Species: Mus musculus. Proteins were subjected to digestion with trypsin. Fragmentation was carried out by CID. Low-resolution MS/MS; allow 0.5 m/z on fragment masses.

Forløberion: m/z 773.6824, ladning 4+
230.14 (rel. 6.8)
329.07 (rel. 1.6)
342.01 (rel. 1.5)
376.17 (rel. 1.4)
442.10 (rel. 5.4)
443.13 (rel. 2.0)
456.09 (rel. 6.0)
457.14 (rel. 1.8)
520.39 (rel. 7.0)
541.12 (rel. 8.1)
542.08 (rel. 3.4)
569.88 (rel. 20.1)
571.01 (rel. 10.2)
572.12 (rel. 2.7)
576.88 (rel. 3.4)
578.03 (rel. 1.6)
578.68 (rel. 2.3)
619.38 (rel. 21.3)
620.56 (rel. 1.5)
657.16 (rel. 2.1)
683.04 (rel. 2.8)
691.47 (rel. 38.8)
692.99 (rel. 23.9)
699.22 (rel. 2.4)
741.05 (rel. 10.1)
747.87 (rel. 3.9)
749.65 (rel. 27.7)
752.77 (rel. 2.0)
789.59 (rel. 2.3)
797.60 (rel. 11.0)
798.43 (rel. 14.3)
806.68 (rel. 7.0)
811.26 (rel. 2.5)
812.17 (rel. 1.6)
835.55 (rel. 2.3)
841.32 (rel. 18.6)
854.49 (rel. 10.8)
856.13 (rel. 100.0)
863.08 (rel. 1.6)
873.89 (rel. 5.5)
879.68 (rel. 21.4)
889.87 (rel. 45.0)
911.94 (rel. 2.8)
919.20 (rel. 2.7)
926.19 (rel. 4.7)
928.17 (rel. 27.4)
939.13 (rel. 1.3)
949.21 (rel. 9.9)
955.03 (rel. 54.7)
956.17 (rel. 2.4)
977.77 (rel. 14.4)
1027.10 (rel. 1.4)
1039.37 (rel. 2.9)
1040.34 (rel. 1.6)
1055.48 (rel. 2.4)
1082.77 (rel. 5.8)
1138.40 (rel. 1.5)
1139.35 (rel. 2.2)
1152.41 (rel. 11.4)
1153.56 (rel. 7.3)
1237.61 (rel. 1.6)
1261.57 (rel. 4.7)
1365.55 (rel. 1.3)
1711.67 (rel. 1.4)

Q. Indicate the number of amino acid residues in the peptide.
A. The peptide is 24 residues long.

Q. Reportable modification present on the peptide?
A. Yes (a TMT 6/10/11-plex tag on the N-terminus and a TMT 6/10/11-plex tag on K19).

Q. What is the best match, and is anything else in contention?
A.
- [TMT6plex]-NLISPDLGVVFLNVPENLK[TMT6plex]DPEPN - very strong, 99%

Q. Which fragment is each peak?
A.
  230.14 y2
  456.09 y4
  569.88 b9++
  619.38 b10++
  657.16 b4
  691.47 y10++
  692.99 b11++
  749.65 b12++
  797.60 b13-H2O++ or y12++
  841.32 a6
  854.49 y13++
  856.13 b14++
  928.17 y14++ or y6
  977.77 y15++
  1039.37 b8
  1040.34 b8 M+1
  1055.48 y17++
  1082.77 b18++
  1237.61 b10